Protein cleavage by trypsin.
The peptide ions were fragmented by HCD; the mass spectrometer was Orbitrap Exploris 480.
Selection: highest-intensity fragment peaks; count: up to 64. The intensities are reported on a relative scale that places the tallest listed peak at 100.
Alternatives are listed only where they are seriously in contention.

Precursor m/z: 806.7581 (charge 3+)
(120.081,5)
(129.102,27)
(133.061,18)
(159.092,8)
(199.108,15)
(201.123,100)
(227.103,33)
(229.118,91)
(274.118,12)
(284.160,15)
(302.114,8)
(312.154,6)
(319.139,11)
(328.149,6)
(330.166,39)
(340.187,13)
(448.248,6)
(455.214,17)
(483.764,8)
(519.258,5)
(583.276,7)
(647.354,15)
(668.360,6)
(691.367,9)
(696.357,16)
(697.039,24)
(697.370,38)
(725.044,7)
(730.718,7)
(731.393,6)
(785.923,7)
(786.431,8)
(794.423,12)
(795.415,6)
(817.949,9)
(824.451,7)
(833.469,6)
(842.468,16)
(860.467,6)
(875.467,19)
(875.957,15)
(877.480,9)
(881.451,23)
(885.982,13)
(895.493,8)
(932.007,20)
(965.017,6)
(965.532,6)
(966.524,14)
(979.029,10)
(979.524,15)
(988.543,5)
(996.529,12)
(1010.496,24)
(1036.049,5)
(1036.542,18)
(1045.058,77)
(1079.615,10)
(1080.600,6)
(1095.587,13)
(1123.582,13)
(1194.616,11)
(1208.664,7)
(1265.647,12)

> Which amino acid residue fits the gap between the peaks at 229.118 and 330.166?
Subtraction gives 101.048, which matches the residue mass of threonine (T) (101.048).

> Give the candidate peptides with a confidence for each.
#1 DLTPEIDAGLKAAIESFKLSWN: 99%

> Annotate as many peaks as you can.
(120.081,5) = imm F
(129.102,27) = none
(133.061,18) = y1
(159.092,8) = imm W
(199.108,15) = int TP
(201.123,100) = a2
(227.103,33) = int PE
(229.118,91) = b2
(274.118,12) = int SW
(284.160,15) = none
(302.114,8) = y2-17
(312.154,6) = b3-18
(319.139,11) = y2
(328.149,6) = int TPE
(330.166,39) = b3
(340.187,13) = int PEI
(448.248,6) = none
(455.214,17) = int PEID
(483.764,8) = none
(519.258,5) = y4
(583.276,7) = int PEIDAG
(647.354,15) = y5
(668.360,6) = none
(691.367,9) = none
(696.357,16) = none
(697.039,24) = y19^3+
(697.370,38) = y12^2+
(725.044,7) = none
(730.718,7) = y20^3+
(731.393,6) = none
(785.923,7) = none
(786.431,8) = none
(794.423,12) = y6
(795.415,6) = none
(817.949,9) = y15^2+
(824.451,7) = none
(833.469,6) = none
(842.468,16) = none
(860.467,6) = none
(875.467,19) = y16^2+
(875.957,15) = none
(877.480,9) = none
(881.451,23) = y7
(885.982,13) = none
(895.493,8) = none
(932.007,20) = y17^2+
(965.017,6) = none
(965.532,6) = none
(966.524,14) = none
(979.029,10) = none
(979.524,15) = none
(988.543,5) = none
(996.529,12) = y18^2+
(1010.496,24) = y8
(1036.049,5) = y19-18^2+
(1036.542,18) = y19-17^2+
(1045.058,77) = y19^2+
(1079.615,10) = none
(1080.600,6) = none
(1095.587,13) = y20^2+
(1123.582,13) = y9
(1194.616,11) = y10
(1208.664,7) = none
(1265.647,12) = y11